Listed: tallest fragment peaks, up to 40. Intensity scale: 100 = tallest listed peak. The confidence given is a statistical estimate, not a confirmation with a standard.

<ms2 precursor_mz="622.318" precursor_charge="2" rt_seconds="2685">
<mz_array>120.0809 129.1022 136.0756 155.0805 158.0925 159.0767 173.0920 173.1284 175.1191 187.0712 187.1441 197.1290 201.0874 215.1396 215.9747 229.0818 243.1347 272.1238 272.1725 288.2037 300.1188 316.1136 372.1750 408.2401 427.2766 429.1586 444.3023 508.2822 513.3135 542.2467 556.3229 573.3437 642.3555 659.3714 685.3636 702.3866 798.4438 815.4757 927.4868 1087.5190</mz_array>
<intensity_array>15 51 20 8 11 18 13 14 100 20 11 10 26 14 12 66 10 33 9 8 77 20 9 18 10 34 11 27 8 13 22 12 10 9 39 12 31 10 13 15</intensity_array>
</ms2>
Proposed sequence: [Acetyl]-ADAELEEIRR
Probability: 0.99
Other contenders: none
Chemical formula: C51H86N16O20
Monoisotopic mass: 1242.6204 Da
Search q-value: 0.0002
Annotation:
175.1191 y1
300.1188 b3
229.0818 b2
685.3636 y5-NH3
429.1586 b4
272.1238 a3
798.4438 y6-NH3
508.2822 y8++
201.0874 a2
556.3229 y4-NH3
316.1136 DAE internal
187.0712 DA internal
159.0767 DA-CO internal
408.2401 y6++
215.1396 EL-CO internal
927.4868 y7-NH3
542.2467 b5
702.3866 y5
573.3437 y4
444.3023 y3
158.0925 y1-NH3
243.1347 EL internal
427.2766 y3-NH3
815.4757 y6
372.1750 ELE internal

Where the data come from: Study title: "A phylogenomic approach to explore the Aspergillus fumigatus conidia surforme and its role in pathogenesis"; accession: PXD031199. Conditions of this sample: material: conidial surface peptides (trypsin shaving); medium: potato dextrose agar. Peptides were produced with trypsin as the protease. Acquisition was done on Q Exactive HF.